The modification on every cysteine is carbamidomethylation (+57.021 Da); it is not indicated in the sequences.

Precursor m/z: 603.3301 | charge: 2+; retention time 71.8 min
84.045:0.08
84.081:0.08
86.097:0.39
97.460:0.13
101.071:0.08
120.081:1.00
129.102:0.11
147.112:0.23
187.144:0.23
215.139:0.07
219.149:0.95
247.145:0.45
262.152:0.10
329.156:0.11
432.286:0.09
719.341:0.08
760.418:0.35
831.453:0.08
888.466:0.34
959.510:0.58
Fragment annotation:
m/z 147.112: y1+
m/z 432.286: y4+
m/z 760.418: y8+
m/z 831.453: y9+
m/z 888.466: y10+
m/z 959.510: y11+
m/z 247.145: b2+
m/z 129.102: y1-H2O+
m/z 219.149: a2+
m/z 84.081: Imm-K-NH3
m/z 120.081: Imm-F
Ranking:
* FVAGAGGVDVSVK (confidence 99%)
PTMs: none
Theoretical neutral mass: 1204.6452 Da
Precursor error: +0.4 ppm
Backbone bonds with an ion: 6 of 12
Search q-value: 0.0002
Source protein: Beta-adaptin appendage C-terminal subdomain domain-containing protein (CHLRE_11g478156v5, A0A2K3D8H2)
Location: 825-837
Taxon: Chlamydomonas reinhardtii
Neutral mass: 1204.646 Da
Order not fixed by the main ion series: F1-V2, G6-D9, V10-V12

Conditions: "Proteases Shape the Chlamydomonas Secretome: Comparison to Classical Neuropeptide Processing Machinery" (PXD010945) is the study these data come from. The sample was sourced from Chlamydomonas reinhardtii. Sample conditions: material: soluble secretome of mating gametes; extract: SDS-PAGE gel slice, tryptic digest. The protease here was trypsin. The spectra were recorded on Orbitrap Fusion.